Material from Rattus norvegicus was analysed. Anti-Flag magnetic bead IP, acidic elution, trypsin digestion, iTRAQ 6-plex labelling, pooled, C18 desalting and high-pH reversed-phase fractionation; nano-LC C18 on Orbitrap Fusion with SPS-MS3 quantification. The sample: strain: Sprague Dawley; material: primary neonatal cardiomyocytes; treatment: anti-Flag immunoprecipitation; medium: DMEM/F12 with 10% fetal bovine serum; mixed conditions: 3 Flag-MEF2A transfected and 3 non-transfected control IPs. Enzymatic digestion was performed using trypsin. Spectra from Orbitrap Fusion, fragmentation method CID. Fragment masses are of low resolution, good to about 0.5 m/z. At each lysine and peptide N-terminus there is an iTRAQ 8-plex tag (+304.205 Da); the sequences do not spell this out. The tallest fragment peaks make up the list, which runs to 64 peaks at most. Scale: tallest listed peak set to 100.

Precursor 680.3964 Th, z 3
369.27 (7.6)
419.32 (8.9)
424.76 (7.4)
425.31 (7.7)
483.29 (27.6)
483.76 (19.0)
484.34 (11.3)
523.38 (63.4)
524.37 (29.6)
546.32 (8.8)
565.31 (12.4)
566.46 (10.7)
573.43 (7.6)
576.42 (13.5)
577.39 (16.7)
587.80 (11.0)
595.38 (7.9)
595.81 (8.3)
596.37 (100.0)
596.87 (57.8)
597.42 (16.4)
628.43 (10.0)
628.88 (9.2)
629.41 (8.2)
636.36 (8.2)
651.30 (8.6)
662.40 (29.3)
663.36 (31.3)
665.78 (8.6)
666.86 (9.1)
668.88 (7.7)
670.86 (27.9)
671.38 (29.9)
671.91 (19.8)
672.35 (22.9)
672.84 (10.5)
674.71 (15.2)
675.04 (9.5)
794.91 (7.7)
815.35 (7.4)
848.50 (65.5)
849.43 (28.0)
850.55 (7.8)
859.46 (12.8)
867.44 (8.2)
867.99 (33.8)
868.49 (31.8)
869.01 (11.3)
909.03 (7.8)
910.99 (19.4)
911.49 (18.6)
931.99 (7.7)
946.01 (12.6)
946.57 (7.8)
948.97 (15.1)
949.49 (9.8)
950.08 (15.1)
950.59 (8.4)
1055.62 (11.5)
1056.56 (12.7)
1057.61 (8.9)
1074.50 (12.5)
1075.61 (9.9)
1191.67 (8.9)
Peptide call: KNNPEPWNK, very likely, 90%
Formula: C71[13C]21H147N24[15N]3O24 | Bonds covered: 5 of 8 | Order not shown by the fragments: P4-E5, P6-W7
Peak annotations:
369.27: b1++
424.76: y4++
483.29: b3++
565.31: y2
596.37: b5++
674.71: parent-H2O+++
794.91: b8++
848.50: y4
849.43: y4 13C
1074.50: y6
1075.61: y6 13C
1191.67: b5